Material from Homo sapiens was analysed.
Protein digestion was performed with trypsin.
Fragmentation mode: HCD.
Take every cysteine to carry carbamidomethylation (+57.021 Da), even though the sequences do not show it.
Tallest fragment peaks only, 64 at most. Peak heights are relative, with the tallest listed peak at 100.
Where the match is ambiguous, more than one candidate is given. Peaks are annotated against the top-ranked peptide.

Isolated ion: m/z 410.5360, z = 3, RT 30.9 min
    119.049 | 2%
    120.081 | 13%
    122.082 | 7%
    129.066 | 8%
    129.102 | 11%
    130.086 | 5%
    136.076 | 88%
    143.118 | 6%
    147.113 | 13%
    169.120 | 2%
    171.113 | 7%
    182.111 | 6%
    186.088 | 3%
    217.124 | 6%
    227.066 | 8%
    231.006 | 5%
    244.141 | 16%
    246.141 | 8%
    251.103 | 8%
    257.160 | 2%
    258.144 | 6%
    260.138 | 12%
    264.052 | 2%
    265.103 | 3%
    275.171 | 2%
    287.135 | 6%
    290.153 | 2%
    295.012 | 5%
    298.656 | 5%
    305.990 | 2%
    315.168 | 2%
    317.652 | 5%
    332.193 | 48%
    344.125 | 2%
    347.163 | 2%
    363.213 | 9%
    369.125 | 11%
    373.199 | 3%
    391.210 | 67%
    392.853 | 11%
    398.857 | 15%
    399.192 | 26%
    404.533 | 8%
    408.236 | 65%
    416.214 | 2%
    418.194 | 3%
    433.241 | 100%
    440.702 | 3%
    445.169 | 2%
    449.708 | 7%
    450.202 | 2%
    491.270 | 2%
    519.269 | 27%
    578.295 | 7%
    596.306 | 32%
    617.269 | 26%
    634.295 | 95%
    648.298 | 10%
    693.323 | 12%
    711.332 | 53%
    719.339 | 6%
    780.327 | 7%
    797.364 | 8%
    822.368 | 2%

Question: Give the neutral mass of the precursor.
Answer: First m/z − 1.00728, then × 3: 1228.586 Da.

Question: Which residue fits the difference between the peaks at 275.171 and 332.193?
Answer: Taking the difference yields 57.022, in agreement with glycine (G), residue mass 57.021.

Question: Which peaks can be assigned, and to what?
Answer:
y1 147.113
y2 275.171
y3 332.193
y4 433.241
y4 2+ 217.124
y5 596.306
y5 2+ 298.656
y6 711.332
b2 244.141
b3 391.210
b4 519.269
b4 2+ 260.138
b5 634.295
b5 2+ 317.652
b6 797.364
b7 2+ 449.708
y1-H2O 129.102
y1-NH3 130.086
y2-H2O 257.160
y2-NH3 258.144
y3-NH3 315.168
y4-NH3 416.214
y5-H2O 578.295
y6-H2O 693.323
y6-H2O 2+ 347.163
y7-NH3 822.368
b3-H2O 373.199
b5-NH3 617.269
b6-NH3 780.327
b7-H2O 2+ 440.702
a3 363.213
a4 491.270
parent-H2O 3+ 404.533
internal GQ 186.088
internal TGQ 287.135
internal YTGQ 450.202
imm F 120.081
imm Y 136.076

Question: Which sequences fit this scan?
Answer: RSFQDYTGQK, 99%

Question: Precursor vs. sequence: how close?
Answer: Using the theoretical m/z of 410.5352, one obtains an error of +2.0 ppm.

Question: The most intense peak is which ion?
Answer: At m/z 433.241: y4, corresponding to the last 4 residues (TGQK), charge 1+.

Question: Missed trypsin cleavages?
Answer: Yes, 1; the enzyme did not cut after R1.